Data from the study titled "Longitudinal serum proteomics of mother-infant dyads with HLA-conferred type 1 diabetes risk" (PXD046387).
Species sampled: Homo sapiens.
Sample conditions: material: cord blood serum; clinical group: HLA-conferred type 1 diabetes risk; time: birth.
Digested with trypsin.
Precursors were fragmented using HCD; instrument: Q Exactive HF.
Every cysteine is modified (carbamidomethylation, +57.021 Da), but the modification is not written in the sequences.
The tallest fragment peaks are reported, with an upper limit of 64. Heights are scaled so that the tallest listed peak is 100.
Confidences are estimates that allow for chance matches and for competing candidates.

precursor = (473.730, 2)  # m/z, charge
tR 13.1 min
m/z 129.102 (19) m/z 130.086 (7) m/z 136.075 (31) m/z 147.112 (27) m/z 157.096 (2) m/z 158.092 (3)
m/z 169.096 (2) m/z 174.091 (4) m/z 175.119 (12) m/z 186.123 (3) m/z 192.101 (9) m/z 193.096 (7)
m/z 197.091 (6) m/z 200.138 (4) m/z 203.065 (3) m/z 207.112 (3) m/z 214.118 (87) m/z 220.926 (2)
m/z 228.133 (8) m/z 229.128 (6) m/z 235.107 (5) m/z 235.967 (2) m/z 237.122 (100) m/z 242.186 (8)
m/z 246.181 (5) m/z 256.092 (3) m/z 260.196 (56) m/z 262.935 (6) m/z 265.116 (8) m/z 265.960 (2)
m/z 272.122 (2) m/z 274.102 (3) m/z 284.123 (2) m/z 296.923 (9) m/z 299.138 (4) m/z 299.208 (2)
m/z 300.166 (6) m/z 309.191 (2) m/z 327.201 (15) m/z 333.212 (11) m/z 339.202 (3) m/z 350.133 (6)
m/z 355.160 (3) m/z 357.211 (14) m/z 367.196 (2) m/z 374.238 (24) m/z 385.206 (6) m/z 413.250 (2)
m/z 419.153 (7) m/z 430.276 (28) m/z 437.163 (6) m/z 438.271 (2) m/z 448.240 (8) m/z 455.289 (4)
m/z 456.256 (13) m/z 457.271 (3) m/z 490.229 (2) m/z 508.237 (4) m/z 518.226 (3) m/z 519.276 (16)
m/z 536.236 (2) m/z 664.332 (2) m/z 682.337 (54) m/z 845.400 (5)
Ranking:
#1 TYYADSVK (confidence 99%)
PTMs: none
Cleavage: one end was not made by the enzyme
Stretches of unproven order: none
Fragment assignments: y1-H2O 129.102 | y1-NH3 130.086 | immonium Y 136.075 | y1 147.112 | a2 237.122 | y2 246.181 | int ADS-H2O 256.092 | b2 265.116 | int ADS 274.102 | y3 333.212 | int YAD 350.133 | int YADS 437.163 | y4 448.240 | y5 519.276 | y6-H2O 664.332 | y6 682.337 | y7 845.400